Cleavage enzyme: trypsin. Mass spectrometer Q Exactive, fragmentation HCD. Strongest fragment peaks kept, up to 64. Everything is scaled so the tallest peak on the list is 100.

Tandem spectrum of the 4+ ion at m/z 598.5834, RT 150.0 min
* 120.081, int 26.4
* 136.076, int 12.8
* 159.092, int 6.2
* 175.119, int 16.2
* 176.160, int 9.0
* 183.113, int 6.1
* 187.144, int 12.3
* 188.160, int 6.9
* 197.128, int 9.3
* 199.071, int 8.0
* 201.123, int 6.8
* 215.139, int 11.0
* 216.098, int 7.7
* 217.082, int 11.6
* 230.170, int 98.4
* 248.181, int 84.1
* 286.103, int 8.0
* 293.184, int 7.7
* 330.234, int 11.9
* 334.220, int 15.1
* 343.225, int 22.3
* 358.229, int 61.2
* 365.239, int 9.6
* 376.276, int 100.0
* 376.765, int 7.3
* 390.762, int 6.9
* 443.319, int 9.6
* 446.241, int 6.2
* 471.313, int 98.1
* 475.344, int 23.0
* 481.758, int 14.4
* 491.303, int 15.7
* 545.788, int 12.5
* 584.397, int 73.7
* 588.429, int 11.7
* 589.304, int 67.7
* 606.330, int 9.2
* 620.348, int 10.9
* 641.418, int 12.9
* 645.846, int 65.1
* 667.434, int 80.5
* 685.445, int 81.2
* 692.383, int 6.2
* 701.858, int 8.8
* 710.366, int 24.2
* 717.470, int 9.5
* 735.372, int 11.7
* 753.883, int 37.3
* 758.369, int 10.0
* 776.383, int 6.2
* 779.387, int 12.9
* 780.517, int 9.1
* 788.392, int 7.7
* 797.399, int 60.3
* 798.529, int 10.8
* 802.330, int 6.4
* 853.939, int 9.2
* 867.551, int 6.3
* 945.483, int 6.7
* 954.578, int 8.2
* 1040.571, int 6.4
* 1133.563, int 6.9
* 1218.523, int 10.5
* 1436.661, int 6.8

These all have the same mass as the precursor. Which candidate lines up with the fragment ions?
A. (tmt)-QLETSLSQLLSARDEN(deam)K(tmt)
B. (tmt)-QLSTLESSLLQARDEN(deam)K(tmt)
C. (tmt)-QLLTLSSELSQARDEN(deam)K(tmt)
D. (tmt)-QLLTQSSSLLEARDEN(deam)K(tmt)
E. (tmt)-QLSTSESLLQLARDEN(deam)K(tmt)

Chosen: C ((tmt)-QLLTLSSELSQARDEN(deam)K(tmt)). Matched b and y ions: 8 for A, 9 for B, 18 for C, 11 for D and 8 for E.

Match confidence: almost certain, 99%
What each peak is: 376.276 [y(1)+]; 230.170 [intact tag]; 471.313 [b(2)+]; 685.445 [b(4)+]; 667.434 [b(4)-H2O+]; 584.397 [b(3)+]; 589.304 [y(8)++]; 645.846 [y(9)++]; 358.229 [b(1)+]; 797.399 [y(12)++]; 753.883 [y(11)++]; 710.366 [y(10)++]; 491.303 [y(2)+]; 481.758 [y(6)++]; 545.788 [y(7)++]; 187.144 [int LT-CO]; 330.234 [a(1)+]; 735.372 [y(4)+]; 217.082 [int SE]; 215.139 [int LT]; 620.348 [y(3)+]; 798.529 [b(5)+]; 443.319 [a(2)+]; 197.128 [int LT-H2O]; 853.939 [y(13)++]; 780.517 [b(5)-H2O+]; 701.858 [y(10)-NH3++]; 954.578 [b(7)-H2O+]; 199.071 [int SE-H2O]; 788.392 [y(12)-H2O++]; 216.098 [int SQ]; 201.123 [int LS]; 945.483 [y(6)-NH3+]; 867.551 [b(6)-H2O+]; 446.241 [y(5)++]; 183.113 [int LS-H2O]